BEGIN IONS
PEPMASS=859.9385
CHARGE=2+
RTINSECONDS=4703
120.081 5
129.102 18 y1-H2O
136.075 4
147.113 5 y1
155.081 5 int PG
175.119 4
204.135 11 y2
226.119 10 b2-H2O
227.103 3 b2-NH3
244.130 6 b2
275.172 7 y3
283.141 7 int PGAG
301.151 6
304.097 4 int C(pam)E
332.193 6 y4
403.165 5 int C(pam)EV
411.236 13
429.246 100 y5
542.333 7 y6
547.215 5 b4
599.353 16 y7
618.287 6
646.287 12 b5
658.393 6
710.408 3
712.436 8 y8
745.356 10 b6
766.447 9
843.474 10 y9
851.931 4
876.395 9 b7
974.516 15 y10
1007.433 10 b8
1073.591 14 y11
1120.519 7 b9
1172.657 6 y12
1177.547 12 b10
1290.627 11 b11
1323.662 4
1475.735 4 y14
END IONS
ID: KDC(pam)EVVMMIGLPGAGK
How sure: 75%
Could also be: another sequence or form - 25%

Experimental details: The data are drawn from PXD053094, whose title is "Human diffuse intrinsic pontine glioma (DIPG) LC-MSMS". The sample was taken from Homo sapiens. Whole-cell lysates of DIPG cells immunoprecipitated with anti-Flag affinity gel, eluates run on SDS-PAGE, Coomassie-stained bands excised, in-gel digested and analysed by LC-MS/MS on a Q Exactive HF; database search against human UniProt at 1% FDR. Enzyme used for proteolysis: trypsin. Spectra were acquired by HCD fragmentation; the instrument was Q Exactive HF.